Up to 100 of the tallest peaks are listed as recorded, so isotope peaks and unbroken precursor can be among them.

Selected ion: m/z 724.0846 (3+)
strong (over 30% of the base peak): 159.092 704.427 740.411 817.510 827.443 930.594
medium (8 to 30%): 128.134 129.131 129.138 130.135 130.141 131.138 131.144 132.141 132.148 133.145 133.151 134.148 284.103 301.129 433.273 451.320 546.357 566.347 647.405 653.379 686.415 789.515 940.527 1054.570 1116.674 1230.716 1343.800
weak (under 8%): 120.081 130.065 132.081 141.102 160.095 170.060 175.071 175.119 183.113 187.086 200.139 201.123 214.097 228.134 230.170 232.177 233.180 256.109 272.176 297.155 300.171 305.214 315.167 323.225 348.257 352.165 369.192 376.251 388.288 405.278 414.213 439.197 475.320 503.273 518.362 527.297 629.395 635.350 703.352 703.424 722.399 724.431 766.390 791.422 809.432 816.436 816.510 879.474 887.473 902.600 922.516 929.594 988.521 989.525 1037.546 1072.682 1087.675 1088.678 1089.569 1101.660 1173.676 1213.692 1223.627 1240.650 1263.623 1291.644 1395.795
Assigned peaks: 451.320 = y1, 566.347 = y2, 653.379 = y3, 740.411 = y4, 827.443 = y5, 940.527 = y6, 1054.570 = y7, 1240.650 = y8, 433.273 = b1, 546.357 = b2, 647.405 = b3, 704.427 = b4, 817.510 = b5, 930.594 = b6, 1116.674 = b7, 1230.716 = b8, 1343.800 = b9, 722.399 = y4-18, 809.432 = y5-18, 922.516 = y6-18, 1037.546 = y7-17, 1223.627 = y8-17, 629.395 = b3-18, 686.415 = b4-18, 1213.692 = b8-17, 405.278 = a1, 518.362 = a2, 789.515 = a5, 902.600 = a6, 1088.678 = a7, 175.071 = int. SS, 183.113 = int. LS-18, 200.139 = int. NL-28, 201.123 = int. LS, 228.134 = int. NL, 272.176 = int. LW-28, 297.155 = int. NLS-18, 300.171 = int. LW, 301.129 = int. WN, 315.167 = int. NLS, 414.213 = int. LWN, 527.297 = int. LLWN, 159.092 = W immonium, 305.214 = whole tag, 128.134 = tag reporter, 129.131 = tag reporter, 129.138 = tag reporter, 130.135 = tag reporter, 130.141 = tag reporter, 131.138 = tag reporter, 131.144 = tag reporter, 132.141 = tag reporter, 132.148 = tag reporter, 133.145 = tag reporter, 133.151 = tag reporter, 134.148 = tag reporter, 160.095 = W immonium M+1
ID: [+304.2071]-QITGLLWNLSSSDK[+304.2071]
Est. probability: 0.99
PTMs: a TMTpro tag on the N-terminus and a TMTpro tag on K14; Share of listed intensity explained: 89%; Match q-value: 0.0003; Protein match: Isoform 2 of Plakophilin-2 (Pkp2, F1M7L9-2); Protein's organism: Rattus norvegicus; Neutral mass: 2169.232 Da
Probable co-eluting peptide: [+304.2071]-AVC[+57.0215]MLSNTTAIAEAWAR/3 at m/z 723.71, with 175.119 = y1, 475.320 = b2, 503.273 = y4, 635.350 = b3, 703.352 = y6, 766.390 = b4, 816.436 = y7, 879.474 = b5, 887.473 = y8, 988.521 = y9, 1089.569 = y10

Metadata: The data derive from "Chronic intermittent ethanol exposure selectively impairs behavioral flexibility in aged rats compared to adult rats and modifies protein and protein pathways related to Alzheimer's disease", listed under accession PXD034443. The sample derives from Rattus norvegicus. Recorded for this sample: material: hippocampus; time: aged (70 weeks old at start); tmt mix: ethanol gavage and water gavage rats; fraction: 20. The digestion used trypsin. Acquisition instrument: Q Exactive HF.